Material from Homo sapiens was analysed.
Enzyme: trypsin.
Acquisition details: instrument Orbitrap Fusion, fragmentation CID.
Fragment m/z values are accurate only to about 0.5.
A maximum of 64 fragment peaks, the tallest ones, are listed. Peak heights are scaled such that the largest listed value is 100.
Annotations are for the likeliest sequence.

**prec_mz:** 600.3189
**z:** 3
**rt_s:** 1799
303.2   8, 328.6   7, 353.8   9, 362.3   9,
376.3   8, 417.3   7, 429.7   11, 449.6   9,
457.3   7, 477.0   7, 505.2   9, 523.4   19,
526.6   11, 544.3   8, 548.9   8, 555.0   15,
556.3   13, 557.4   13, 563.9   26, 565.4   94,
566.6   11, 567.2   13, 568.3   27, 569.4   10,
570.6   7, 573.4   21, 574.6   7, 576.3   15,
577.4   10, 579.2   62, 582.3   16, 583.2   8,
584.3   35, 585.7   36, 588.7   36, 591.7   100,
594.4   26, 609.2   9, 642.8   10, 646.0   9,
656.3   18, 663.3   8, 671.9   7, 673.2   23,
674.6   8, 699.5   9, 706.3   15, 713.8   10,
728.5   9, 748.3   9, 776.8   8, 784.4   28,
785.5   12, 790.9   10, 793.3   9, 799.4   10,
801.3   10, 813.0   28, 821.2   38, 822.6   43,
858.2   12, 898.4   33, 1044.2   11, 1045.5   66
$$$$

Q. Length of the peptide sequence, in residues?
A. Peptide length = 14 residues.

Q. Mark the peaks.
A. 362.3 -> y6^2, 563.9 -> y10^2, 671.9 -> y12^2, 728.5 -> y13^2, 457.3 -> b2, 544.3 -> b3, 673.2 -> b4, 801.3 -> b5, 713.8 -> b11^2, 813.0 -> b13^2, 656.3 -> b4-NH3, 784.4 -> b5-NH3, 594.4 -> parent-H2O^3, 785.5 -> b5-NH3 13C

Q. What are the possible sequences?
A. [+229.1629]-NLSEQGMSPPRPTR [confident]

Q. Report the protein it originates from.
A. Cullin-9 (CUL9, Q8IWT3), residues 322 to 335.

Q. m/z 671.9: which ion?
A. Peak at m/z 671.9, assigned y12^2: the last 12 residues (SEQGMSPPRPTR), charge 2+.